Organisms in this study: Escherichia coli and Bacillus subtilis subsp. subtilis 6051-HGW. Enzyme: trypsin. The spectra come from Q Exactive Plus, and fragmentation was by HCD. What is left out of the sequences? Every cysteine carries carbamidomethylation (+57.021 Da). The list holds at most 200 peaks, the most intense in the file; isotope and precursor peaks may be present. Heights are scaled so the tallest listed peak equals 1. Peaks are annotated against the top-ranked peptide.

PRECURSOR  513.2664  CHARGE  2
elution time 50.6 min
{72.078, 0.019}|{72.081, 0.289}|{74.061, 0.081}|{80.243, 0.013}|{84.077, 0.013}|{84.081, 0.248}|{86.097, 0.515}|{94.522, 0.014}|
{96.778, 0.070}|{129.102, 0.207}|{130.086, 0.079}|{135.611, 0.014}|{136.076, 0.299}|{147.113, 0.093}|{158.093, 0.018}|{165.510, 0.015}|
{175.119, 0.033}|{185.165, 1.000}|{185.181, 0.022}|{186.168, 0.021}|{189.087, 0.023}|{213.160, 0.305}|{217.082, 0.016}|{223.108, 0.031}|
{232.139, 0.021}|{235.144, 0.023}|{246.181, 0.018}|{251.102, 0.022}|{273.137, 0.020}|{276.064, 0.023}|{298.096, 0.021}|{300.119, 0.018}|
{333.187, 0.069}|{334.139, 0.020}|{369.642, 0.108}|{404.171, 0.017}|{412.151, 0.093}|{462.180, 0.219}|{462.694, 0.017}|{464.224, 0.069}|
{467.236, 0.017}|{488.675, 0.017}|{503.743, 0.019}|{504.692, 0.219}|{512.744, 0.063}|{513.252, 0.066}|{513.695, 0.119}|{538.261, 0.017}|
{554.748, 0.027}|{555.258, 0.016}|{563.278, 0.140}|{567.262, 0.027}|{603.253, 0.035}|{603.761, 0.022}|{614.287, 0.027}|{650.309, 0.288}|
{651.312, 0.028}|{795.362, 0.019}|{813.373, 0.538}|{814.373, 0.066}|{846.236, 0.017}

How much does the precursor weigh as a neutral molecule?
1024.518 Da, where the mass equals 2 times (m/z − 1.00728).

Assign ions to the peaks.
y1+ +R = 175.12, y2+ +G = 232.14, y3+ +T = 333.19, y5+ +TE = 563.28, y6+ +S = 650.31, y7+ +Y = 813.37, b2+ +LV = 213.16, y1-NH3+ = 158.09, y4-NH3++ = 223.11, y5-H2O++ = 273.14, y7-H2O+ = 795.36, a2+ = 185.17, int. ST = 189.09, int. YS = 251.10, immonium V = 72.08, immonium T = 74.06, immonium L/I = 86.10, immonium Y = 136.08, a2+ iso1 = 186.17, y6+ iso1 = 651.31, y7+ iso1 = 814.37

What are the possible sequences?
LVYSTETGR
Confidence in the match: 99%

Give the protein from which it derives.
Uncharacterized protein YciH (yciH, P08245, Escherichia coli), residues 8 to 16.

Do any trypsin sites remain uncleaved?
No.

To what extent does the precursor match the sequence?
The mass error is -0.7 ppm, as the calculated m/z is 513.2667.